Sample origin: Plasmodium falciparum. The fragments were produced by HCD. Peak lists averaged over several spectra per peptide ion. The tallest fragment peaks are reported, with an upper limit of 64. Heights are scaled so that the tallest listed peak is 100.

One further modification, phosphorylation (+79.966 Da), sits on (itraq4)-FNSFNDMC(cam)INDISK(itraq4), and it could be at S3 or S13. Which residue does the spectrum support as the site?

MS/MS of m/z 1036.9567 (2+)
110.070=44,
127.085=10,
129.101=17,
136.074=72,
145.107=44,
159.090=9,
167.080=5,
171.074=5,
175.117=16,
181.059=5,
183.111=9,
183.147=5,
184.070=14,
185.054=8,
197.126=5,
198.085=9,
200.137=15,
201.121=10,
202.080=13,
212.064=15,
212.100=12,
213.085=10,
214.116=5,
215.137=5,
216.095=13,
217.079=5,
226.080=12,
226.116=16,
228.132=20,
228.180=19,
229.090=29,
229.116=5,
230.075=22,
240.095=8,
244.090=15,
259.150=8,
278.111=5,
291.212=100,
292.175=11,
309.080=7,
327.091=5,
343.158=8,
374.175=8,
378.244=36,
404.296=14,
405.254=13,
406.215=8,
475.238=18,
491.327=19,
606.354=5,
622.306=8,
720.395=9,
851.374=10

Fits S3, not S13: y2 at 378.244, y3 at 491.327 and y5 at 720.395. With the modification at S3, the peptide reads (itraq4)-FNS(ph)FNDMC(cam)INDISK(itraq4).

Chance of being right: 0.99
Ions assigned: 291.212 [y1]; 378.244 [y2]; 491.327 [y3]; 606.354 [y4]; 720.395 [y5]; 292.175 [b1]; 406.215 [b2]; 475.238 [b3-H3PO4]; 622.306 [b4-H3PO4]; 851.374 [b6-H3PO4]; 343.158 [IND internal]; 145.107 [cleaved tag]